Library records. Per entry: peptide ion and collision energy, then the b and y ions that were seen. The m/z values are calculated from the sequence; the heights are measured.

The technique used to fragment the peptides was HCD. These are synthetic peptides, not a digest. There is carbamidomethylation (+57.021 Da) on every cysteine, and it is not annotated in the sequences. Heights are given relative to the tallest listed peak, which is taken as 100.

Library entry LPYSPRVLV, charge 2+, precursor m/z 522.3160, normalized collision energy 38
Ion at 118.086, int. 3 y1
Ion at 211.144, int. 10 b2
Ion at 231.170, int. 2 y2
Ion at 407.235, int. 4 b7^2
Ion at 465.774, int. 12 y8^2
Ion at 486.340, int. 3 y4
Ion at 583.393, int. 39 y5
Ion at 670.425, int. 92 y6
Ion at 813.462, int. 3 b7
Ion at 833.488, int. 100 y7
Ion at 930.541, int. 29 y8

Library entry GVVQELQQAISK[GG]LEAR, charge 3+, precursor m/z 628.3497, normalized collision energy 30
Ion at 157.097, int. 47 b2
Ion at 175.119, int. 10 y1
Ion at 246.156, int. 30 y2
Ion at 256.166, int. 31 b3
Ion at 365.714, int. 6 y5^2
Ion at 375.199, int. 27 y3
Ion at 384.224, int. 6 b4
Ion at 409.230, int. 29 y6^2
Ion at 465.772, int. 16 y7^2
Ion at 488.283, int. 35 y4
Ion at 501.291, int. 8 y8^2
Ion at 513.267, int. 8 b5
Ion at 565.320, int. 14 y9^2
Ion at 626.351, int. 5 b6
Ion at 629.349, int. 18 y10^2
Ion at 685.891, int. 35 y11^2
Ion at 730.421, int. 19 y5
Ion at 750.412, int. 60 y12^2
Ion at 754.409, int. 3 b7
Ion at 814.442, int. 50 y13^2
Ion at 817.453, int. 100 y6
Ion at 819.446, int. 7 b14^2
Ion at 854.965, int. 2 b15^2
Ion at 863.976, int. 36 y14^2
Ion at 882.468, int. 4 b8
Ion at 930.537, int. 46 y7
Ion at 953.505, int. 5 b9
Ion at 1001.574, int. 38 y8
Ion at 1066.589, int. 1 b10
Ion at 1129.632, int. 28 y9
Ion at 1257.691, int. 11 y10
Ion at 1370.775, int. 3 y11
Ion at 1499.818, int. 2 y12

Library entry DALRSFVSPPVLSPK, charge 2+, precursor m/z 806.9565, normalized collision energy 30
Ion at 147.113, int. 14 y1
Ion at 187.071, int. 1 b2
Ion at 244.166, int. 100 y2
Ion at 300.155, int. 1 b3
Ion at 331.198, int. 40 y3
Ion at 444.282, int. 14 y4
Ion at 456.257, int. 3 b4
Ion at 487.259, int. 13 b9^2
Ion at 535.785, int. 12 b10^2
Ion at 585.319, int. 9 b11^2
Ion at 640.403, int. 2 y6
Ion at 641.861, int. 3 b12^2
Ion at 685.377, int. 7 b13^2
Ion at 690.357, int. 2 b6
Ion at 737.456, int. 18 y7
Ion at 749.443, int. 33 y14^2
Ion at 789.425, int. 19 b7
Ion at 824.488, int. 9 y8
Ion at 876.457, int. 33 b8
Ion at 1157.656, int. 7 y11
Ion at 1169.631, int. 27 b11
Ion at 1282.715, int. 27 b12
Ion at 1369.747, int. 57 b13